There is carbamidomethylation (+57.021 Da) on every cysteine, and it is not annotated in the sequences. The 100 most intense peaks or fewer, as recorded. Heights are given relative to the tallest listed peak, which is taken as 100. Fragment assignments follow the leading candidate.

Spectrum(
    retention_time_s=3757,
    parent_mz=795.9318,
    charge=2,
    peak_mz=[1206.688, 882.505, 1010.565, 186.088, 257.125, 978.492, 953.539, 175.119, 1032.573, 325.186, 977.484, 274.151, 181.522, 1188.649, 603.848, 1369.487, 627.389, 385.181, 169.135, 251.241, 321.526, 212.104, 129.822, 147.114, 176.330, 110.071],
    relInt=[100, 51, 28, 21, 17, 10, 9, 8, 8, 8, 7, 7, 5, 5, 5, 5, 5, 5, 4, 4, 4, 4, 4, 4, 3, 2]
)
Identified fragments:
- y1, 175.119
- y5, 627.389
- y8, 882.505
- y9, 953.539
- y10, 1010.565
- y12, 1206.688
- y12^2, 603.848
- b2, 186.088
- b3, 257.125
- b4, 385.181
- internal QPV, 325.186
Candidate sequences:
* ANAQPVGAPSAPELLR - confident, 99%
Modified residues: none; Elemental formula: C69H115N21O22; Mass error: -2.2 ppm; Share of listed intensity explained: 77%; From protein: Myosin heavy chain, putative (TGME49_316530, A0A125YNG5); Protein positions: 52-67; Protein's organism: Toxoplasma gondii; Precursor neutral mass: 1589.849 Da; Residues the ladder does not order: A1-N2, P5-V6, P9-A11, P12-L15

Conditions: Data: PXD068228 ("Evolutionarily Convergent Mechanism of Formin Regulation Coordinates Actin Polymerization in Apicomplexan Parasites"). Derived from Toxoplasma gondii ME49. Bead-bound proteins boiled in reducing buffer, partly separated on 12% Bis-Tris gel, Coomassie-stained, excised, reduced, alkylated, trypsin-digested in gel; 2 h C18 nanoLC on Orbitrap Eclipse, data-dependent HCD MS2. The sample: strain: ME49; extract: in-gel tryptic digest. Proteins were cut into peptides with trypsin. Acquisition instrument: Orbitrap Eclipse.